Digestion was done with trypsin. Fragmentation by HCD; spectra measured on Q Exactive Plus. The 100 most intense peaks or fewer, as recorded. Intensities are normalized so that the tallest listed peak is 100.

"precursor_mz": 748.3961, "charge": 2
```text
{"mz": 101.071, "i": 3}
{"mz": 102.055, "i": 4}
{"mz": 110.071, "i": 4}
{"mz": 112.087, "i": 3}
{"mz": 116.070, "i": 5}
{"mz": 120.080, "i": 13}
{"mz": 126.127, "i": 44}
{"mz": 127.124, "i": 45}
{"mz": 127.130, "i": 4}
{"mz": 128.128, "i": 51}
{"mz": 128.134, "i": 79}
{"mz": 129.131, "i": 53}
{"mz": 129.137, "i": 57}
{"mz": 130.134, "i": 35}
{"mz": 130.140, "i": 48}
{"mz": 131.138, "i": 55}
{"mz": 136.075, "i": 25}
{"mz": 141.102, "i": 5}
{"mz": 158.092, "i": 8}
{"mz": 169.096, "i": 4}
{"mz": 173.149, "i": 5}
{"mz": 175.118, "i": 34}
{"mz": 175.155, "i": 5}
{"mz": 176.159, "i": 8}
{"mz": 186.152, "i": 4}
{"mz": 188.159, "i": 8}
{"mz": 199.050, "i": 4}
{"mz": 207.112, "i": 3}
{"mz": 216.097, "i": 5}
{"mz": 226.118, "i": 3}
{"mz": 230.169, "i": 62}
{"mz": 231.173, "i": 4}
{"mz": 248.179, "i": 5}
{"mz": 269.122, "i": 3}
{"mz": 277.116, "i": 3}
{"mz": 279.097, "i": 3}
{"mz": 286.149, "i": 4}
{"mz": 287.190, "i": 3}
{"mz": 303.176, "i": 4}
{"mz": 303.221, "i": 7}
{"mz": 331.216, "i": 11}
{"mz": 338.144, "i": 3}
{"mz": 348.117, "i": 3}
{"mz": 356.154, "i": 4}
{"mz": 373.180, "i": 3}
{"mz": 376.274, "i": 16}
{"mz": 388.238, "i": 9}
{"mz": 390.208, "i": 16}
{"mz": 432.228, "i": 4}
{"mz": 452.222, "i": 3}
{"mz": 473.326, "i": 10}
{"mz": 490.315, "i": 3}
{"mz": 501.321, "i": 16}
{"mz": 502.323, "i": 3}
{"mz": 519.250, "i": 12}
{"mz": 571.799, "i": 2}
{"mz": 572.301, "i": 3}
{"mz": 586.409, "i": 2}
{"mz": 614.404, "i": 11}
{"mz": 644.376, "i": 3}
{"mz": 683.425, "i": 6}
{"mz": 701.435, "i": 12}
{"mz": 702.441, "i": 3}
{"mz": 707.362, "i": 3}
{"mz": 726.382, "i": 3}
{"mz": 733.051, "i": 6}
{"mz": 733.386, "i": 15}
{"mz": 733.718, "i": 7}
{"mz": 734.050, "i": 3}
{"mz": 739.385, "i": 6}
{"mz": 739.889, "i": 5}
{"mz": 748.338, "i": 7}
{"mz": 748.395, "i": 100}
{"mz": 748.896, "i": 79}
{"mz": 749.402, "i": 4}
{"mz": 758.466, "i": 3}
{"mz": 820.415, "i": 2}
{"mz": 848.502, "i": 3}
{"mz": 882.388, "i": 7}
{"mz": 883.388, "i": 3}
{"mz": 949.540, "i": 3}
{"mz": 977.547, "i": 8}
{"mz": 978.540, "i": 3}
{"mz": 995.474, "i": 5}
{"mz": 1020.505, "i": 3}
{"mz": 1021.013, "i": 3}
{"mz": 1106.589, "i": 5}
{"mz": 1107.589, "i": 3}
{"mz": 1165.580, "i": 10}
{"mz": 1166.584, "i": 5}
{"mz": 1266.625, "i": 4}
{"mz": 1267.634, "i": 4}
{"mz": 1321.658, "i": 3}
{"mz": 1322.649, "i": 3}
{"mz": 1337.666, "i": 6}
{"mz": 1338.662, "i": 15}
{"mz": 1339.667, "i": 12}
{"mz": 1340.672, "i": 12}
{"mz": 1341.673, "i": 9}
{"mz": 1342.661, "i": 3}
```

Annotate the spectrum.
mz,ion
175.118,y1+ +R
303.176,y2+ +Q
390.208,y3+ +S
519.250,y4+ +E
882.388,y7+ +SFE
995.474,y8+ +L
1165.580,y10+ +GL
331.216,b1+ +[TMT6plex]-T
388.238,b2+ +G
501.321,b3+ +L
614.404,b4+ +L
701.435,b5+ +S
848.502,b6+ +F
977.547,b7+ +E
1106.589,b8+ +E
158.092,y1-NH3+
286.149,y2-NH3+
373.180,y3-NH3+
683.425,b5-H2O+
303.221,a1+
473.326,a3+
586.409,a4+
748.395,precursor++
101.071,imm(Q)
102.055,imm(E)
112.087,imm(R-NH3)
120.080,imm(F)
230.169,cleaved tag
126.127,reporter ion
127.124,reporter ion
127.130,reporter ion
128.128,reporter ion
128.134,reporter ion
129.131,reporter ion
129.137,reporter ion
130.134,reporter ion
130.140,reporter ion
131.138,reporter ion
231.173,cleaved tag iso1
502.323,b3+ iso1
702.441,b5+ iso1
748.896,precursor++ iso1
749.402,precursor++ iso2
883.388,y7+ iso1
1107.589,b8+ iso1
1166.584,y10+ iso1

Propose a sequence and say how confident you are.
[TMT6plex]-TGLLSFEESQR, probability 99%